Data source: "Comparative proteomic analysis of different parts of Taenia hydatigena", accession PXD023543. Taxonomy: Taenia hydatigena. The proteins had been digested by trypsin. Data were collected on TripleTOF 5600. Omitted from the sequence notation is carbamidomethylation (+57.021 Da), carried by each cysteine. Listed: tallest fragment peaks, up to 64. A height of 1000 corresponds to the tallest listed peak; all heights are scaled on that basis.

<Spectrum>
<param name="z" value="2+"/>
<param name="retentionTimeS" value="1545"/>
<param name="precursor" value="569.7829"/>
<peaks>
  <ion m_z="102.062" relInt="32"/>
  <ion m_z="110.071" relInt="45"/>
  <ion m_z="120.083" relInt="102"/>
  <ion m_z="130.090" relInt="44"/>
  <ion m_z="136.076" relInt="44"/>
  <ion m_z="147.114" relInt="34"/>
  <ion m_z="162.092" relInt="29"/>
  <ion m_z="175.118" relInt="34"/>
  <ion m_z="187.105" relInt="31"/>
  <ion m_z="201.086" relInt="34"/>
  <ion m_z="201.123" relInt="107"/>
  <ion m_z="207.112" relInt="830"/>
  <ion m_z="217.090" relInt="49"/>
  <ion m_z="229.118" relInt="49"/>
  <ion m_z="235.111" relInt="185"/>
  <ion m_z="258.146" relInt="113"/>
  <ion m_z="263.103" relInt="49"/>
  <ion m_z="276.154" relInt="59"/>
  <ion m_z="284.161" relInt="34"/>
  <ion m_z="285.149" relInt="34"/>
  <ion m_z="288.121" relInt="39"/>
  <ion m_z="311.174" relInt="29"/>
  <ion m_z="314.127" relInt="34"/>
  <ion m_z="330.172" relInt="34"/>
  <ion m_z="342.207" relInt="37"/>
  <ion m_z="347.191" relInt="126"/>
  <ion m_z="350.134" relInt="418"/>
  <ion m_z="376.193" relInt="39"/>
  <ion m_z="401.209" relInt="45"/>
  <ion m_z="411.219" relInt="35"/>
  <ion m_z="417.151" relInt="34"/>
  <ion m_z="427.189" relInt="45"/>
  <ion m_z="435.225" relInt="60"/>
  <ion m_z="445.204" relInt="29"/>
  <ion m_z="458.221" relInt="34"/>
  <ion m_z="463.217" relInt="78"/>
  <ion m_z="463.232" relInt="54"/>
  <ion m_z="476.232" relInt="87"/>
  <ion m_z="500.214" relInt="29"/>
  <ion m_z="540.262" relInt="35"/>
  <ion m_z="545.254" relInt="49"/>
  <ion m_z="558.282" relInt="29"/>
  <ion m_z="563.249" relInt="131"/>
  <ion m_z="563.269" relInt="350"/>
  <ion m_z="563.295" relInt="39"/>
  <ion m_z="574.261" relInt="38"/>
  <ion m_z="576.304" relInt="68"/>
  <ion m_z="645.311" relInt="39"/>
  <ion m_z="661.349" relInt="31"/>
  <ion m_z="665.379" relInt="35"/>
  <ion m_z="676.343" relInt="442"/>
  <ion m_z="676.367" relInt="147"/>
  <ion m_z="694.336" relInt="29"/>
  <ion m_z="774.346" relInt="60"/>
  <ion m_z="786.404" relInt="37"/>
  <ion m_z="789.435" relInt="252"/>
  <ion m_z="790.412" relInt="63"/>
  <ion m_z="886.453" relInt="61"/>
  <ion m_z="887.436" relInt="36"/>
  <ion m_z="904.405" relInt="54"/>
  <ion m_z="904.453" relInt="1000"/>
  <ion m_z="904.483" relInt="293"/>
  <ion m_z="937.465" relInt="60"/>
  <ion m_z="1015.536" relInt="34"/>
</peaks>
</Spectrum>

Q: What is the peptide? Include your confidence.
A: SFDLLSEAEK (prob. 99%)

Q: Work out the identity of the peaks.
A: y1 = 147.114, y2 = 276.154, y3 = 347.191, y4 = 476.232, y5 = 563.269, y6 = 676.343, y7 = 789.435, y8 = 904.453, b2 = 235.111, b3 = 350.134, b4 = 463.217, b5 = 576.304, y2-H2O = 258.146, y3-NH3 = 330.172, y4-H2O = 458.221, y5-H2O = 545.254, y8-H2O = 886.453, y8-NH3 = 887.436, b4-H2O = 445.204, b5-H2O = 558.282, a2 = 207.112, a4 = 435.225, internal EA = 201.086, internal LS = 201.123, internal DL = 229.118, internal FD = 263.103, immonium F = 120.083

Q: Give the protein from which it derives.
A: Dipeptidyl peptidase 3 (TASK_LOCUS3502, A0A0R3W1A5, Taenia asiatica), residues 19 to 28.

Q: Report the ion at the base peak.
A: At m/z 904.453: y8, corresponding to the last 8 residues (DLLSEAEK), charge 1+.

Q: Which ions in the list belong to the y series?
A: y1, y2, y3, y4, y5, y6, y7 and y8.